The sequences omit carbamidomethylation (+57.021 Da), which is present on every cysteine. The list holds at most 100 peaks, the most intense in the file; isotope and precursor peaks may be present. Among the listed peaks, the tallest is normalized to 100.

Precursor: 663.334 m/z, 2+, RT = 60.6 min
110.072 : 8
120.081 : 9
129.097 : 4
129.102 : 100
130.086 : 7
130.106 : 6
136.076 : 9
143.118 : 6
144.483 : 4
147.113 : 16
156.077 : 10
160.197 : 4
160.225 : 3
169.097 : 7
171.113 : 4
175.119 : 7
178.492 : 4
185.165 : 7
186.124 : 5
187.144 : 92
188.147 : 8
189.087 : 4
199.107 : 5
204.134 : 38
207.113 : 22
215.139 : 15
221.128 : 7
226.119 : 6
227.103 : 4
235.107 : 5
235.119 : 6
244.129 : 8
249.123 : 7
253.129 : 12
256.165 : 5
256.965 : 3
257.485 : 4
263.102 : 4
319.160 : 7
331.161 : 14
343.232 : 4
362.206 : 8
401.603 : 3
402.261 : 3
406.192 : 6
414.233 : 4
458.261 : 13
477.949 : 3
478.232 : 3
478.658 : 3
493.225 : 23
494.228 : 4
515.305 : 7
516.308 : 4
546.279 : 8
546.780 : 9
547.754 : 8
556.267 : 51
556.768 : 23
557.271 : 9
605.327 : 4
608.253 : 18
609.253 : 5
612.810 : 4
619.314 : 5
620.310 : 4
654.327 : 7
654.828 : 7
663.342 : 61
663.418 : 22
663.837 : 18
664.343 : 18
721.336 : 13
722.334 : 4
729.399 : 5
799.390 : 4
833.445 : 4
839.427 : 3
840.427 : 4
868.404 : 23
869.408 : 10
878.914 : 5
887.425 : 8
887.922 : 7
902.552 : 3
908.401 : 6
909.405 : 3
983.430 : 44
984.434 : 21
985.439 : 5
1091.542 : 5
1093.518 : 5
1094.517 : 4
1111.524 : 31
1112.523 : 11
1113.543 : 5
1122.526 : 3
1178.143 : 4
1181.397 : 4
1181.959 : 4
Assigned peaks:
ion	m/z
y1	147.113
y2	204.134
y3	319.160
y4	406.192
y5	493.225
y6	608.253
y7	721.336
y8	868.404
y9	983.430
y10	1111.524
y10++	556.267
y11++	612.810
b2	215.139
b3	343.232
b4	458.261
b5	605.327
b7	833.445
b10	1122.526
y1-H2O	129.102
y1-NH3	130.086
y2-H2O	186.124
y10-H2O	1093.518
y10-NH3++	547.754
a2	187.144
parent-H2O++	654.327
internal-DF-CO	235.107
internal-KD	244.129
internal-DF	263.102
immonium F	120.081
y1-H2O isotope	130.106
a2 isotope	188.147
y5 isotope	494.228
y10++ isotope	556.768
y10++ 2nd isotope	557.271
y6 isotope	609.253
parent-H2O++ isotope	654.828
y7 isotope	722.334
y8 isotope	869.408
y9 isotope	984.434
y9 2nd isotope	985.439
y10-H2O isotope	1094.517
y10 isotope	1112.523
Interpretation: TLKDFLDSSN[Deamidated]GK, probability 0.99
Calculated monoisotopic mass: 1324.6511 Da
Share of listed intensity explained: 61%
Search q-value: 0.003
Protein: Glutamate dehydrogenase (gdhA, C6EVR5)
Position in protein: 280-291
Species: Phaffia rhodozyma
Neutral mass: 1324.653 Da
Residues the ladder does not order: none

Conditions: Organism of origin: Phaffia rhodozyma. Recorded for this sample: strain: CBS 6938; genotype: wild type; material: cells; time: 12 h culture; extract: K-ε-GG ubiquitin remnant peptide enrichment. The proteins had been digested by trypsin. For these measurements the instrument was Q Exactive HF-X and fragmentation was done by HCD.